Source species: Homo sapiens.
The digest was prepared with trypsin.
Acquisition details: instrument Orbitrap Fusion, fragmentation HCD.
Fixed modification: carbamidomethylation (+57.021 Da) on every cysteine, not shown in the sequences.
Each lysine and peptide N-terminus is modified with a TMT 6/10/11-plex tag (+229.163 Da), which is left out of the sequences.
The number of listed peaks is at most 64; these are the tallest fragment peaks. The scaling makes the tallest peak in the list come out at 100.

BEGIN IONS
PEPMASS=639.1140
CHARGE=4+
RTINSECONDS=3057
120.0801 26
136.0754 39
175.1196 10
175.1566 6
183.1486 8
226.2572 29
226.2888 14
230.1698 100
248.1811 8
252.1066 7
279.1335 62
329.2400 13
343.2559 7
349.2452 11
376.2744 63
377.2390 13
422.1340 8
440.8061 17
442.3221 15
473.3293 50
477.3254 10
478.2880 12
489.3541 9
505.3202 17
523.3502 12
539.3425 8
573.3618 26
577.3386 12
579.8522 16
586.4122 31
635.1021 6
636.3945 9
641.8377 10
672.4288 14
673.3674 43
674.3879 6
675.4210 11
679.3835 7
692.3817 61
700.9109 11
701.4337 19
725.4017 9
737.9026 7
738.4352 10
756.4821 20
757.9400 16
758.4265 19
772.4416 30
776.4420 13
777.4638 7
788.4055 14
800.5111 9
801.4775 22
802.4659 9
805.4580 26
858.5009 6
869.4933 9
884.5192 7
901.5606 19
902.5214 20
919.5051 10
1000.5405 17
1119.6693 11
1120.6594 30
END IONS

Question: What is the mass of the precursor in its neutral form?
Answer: 2552.427 Da, calculated as (m/z − 1.00728) × 4.

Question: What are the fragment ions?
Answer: y1 = 376.2744 | y2 = 523.3502 | y3^2 = 440.8061 | y5^2 = 579.8522 | y6^2 = 636.3945 | y7^2 = 700.9109 | y8^2 = 757.9400 | b1 = 329.2400 | b2 = 442.3221 | b3 = 573.3618 | b4 = 672.4288 | b5 = 801.4775 | b6 = 902.5214 | b9^2 = 641.8377 | b6-H2O = 884.5192 | immonium F = 120.0801 | immonium Y = 136.0754 | tag ion = 230.1698

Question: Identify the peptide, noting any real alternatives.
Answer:
- VLMVETHNEIYDKFK (99%)